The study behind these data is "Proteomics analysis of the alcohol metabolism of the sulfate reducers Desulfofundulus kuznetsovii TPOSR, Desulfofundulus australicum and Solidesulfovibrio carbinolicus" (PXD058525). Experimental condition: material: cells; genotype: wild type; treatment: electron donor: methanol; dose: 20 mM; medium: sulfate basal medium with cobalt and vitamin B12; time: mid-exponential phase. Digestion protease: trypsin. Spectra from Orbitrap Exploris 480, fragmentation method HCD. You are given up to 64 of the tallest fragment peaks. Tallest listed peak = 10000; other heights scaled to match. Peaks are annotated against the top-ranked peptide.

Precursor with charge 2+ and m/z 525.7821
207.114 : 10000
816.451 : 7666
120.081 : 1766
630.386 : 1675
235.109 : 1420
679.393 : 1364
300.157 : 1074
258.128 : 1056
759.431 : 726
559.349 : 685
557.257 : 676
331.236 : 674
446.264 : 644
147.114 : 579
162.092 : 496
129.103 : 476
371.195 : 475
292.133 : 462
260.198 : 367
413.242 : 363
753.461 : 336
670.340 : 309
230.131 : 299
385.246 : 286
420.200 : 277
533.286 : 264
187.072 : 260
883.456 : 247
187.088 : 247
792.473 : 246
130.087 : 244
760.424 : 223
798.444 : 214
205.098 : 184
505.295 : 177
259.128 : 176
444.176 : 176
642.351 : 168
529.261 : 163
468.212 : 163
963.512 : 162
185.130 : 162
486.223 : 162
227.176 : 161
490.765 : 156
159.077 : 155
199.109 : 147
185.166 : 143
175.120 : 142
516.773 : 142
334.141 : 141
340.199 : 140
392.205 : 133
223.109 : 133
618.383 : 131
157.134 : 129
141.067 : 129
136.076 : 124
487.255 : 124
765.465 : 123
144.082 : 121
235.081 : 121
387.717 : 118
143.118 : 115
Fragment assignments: {"147.11": "y1 +K", "260.20": "y2 +L", "331.24": "y3 +A", "446.26": "y4 +D", "559.35": "y5 +L", "630.39": "y6 +A", "759.43": "y7 +E", "816.45": "y8 +G", "963.51": "y9 +F", "235.11": "b2 +SF", "292.13": "b3 +G", "129.10": "y1-H2O", "130.09": "y1-NH3", "798.44": "y8-H2O", "207.11": "a2", "516.77": "parent-H2O^2+", "157.13": "AL-CO internal", "159.08": "GE-CO internal", "185.13": "AL internal", "187.07": "GE internal", "205.10": "FG internal", "300.16": "ALD internal", "334.14": "FGE internal", "371.20": "GEAL internal", "413.24": "LDAL internal", "120.08": "imm. F"}
Putative peptide: SFGEALDALK, 0.99
Molecular formula: C47H75N11O16; Precursor error: +9.8 ppm; Matched intensity: 76%; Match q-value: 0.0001; Source protein: Gingipain domain-containing protein (C3Y92_03955, A0A4P6HYL8); Position in protein: 680-689; Precursor neutral mass: 1049.550 Da; Order not shown by the fragments: none